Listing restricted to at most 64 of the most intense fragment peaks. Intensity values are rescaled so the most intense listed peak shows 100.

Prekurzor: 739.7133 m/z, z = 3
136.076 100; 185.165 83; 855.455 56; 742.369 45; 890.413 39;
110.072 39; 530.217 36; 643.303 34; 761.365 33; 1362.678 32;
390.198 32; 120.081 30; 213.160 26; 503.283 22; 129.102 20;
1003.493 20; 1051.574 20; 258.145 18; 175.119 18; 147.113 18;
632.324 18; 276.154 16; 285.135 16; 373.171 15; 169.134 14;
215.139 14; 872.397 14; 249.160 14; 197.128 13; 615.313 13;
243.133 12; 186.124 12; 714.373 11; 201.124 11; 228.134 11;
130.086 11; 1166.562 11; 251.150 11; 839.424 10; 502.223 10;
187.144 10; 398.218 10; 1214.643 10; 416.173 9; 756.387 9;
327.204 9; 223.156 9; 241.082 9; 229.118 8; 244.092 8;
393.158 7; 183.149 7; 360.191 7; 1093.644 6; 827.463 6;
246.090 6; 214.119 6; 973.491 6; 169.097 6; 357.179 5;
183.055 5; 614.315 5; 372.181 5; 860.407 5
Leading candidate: VINMFHIPVYLEEELNEK (85%); else VLNMFHIPVYLEEELNEK (15%)
These differ only by I and L, which have the same mass.
Modified residues: none; Formula: C102H157N23O30S; Precursor neutral mass: 2216.118 Da
Marked peaks (best match):
136.076 100 Imm-Y; 185.165 83 a2+; 855.455 56 b7+; 742.369 45 b6+; 890.413 39 y7+;
110.072 39 Imm-H; 530.217 36 int(NMFH); 643.303 34 none; 761.365 33 y6+; 1362.678 32 y11+;
390.198 32 y3+; 120.081 30 Imm-F; 213.160 26 b2+; 503.283 22 y4+; 129.102 20 y1-H2O+;
1003.493 20 y8+; 1051.574 20 b9+; 258.145 18 y2-H2O+; 175.119 18 none; 147.113 18 y1+;
632.324 18 y5+; 276.154 16 y2+; 285.135 16 int(FH); 373.171 15 y3-NH3+; 169.134 14 int(PV-CO);
215.139 14 int(LE-CO); 872.397 14 y7-H2O+; 249.160 14 none; 197.128 13 int(PV); 615.313 13 none;
243.133 12 int(LE); 186.124 12 none; 714.373 11 a6+; 201.124 11 none; 228.134 11 int(IN);
130.086 11 y1-NH3+; 1166.562 11 y9+; 251.150 11 int(HI); 839.424 10 none; 502.223 10 none;
187.144 10 none; 398.218 10 int(FHI); 1214.643 10 b10+; 416.173 9 int(MFH); 756.387 9 none;
327.204 9 b3+; 223.156 9 int(HI-CO); 241.082 9 none; 229.118 8 none; 244.092 8 int(NE);
393.158 7 int(NMF); 183.149 7 none; 360.191 7 int(PVY); 1093.644 6 none; 827.463 6 a7+;
246.090 6 int(NM); 214.119 6 none; 973.491 6 none; 169.097 6 none; 357.179 5 int(ELN);
183.055 5 none; 614.315 5 y5-H2O+; 372.181 5 none; 860.407 5 none

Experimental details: Species in the dataset: Spodoptera frugiperda and Trichoplusia ni. The sample: strain: Sf21; material: cells; extract: tryptic peptides, high pH reversed-phase prefractionated; method: MaxQuant Andromeda peak list, HCD FTMS. Cleavage enzyme: trypsin. These are deconvoluted peaks, so an ion of higher charge, the precursor included, can appear at its 1+ m/z.